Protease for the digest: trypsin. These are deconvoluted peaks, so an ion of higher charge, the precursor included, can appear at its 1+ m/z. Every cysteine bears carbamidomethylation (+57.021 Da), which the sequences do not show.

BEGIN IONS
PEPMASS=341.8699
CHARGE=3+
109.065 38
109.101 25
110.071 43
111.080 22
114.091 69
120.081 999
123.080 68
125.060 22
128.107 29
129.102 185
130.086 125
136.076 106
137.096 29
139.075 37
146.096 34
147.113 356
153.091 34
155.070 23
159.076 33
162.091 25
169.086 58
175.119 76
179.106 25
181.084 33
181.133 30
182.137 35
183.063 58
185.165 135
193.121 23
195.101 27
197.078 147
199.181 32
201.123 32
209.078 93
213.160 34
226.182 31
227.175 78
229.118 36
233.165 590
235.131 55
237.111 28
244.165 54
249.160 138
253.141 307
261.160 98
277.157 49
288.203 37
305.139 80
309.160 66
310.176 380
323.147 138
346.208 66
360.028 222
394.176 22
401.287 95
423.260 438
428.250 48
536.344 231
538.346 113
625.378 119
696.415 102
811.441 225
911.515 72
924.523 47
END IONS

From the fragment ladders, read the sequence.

A precursor at m/z 341.8699 with charge 3+ means a neutral mass of 1022.588 Da.

Reading from the C-terminal end, the y series starts at water plus a proton (19.018):
y1 175.119: +156.101 = R
y2 288.203: +113.084 = L/I
y3 401.287: +113.084 = L/I
y4 538.346: +137.059 = H
y5 625.378: +87.032 = S
y6 696.415: +71.037 = A
y7 811.441: +115.026 = D
y8 924.523: +113.082 = L/I
Difference between MH+ and the last y ion: 99.07 = V

VIDASHILR is the matched peptide, and its calculated mass is 1022.587 Da. The steps do not tell L from I, so the letters chosen there are not shown by the ladders.

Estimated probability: 0.99
Peak assignments: 110.071 (imm H), 175.119 (y_1), 185.165 (a_2), 213.160 (b_2), 261.160 (y_4-NH3++), 288.203 (y_2), 310.176 (b_3-H2O), 401.287 (y_3), 538.346 (y_4), 625.378 (y_5), 696.415 (y_6), 811.441 (y_7), 924.523 (y_8)